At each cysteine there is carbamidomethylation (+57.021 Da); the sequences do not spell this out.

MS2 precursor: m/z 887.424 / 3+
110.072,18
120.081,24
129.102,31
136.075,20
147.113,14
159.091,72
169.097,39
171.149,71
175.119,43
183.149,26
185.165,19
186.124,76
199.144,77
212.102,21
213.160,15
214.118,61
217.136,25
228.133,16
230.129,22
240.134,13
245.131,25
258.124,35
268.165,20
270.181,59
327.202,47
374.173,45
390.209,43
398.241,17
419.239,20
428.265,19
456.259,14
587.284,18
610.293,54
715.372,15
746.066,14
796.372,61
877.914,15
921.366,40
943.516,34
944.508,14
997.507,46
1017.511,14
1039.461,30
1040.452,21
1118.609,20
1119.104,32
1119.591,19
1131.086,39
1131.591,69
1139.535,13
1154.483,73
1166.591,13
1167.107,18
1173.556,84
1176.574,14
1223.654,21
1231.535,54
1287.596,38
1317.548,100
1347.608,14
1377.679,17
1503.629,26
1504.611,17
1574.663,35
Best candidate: KLENGEFVGLENVPNVPGCDWMR
Reliability: 0.60
Measured neutral mass: 2659.250 Da
Peaks accounted for:
  120.081 Imm-F
  159.091 Imm-W
  175.119 y1
  715.372 b13^2+
  921.366 y7
  1231.535 y10

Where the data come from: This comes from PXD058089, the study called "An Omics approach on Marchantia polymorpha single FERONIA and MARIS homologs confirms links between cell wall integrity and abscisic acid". The sample material stems from Marchantia polymorpha. Conditions of this sample: run type: fraction series; material: thallus with rhizoids; pooled conditions: Tak-1, Tak-2, Mpfer-1, Mpmri-1; extract: strong cation exchange fractionation; fraction: SCX fraction 8. Proteins were proteolysed with trypsin. Tandem mass spectra were obtained on Q Exactive Plus by means of HCD fragmentation.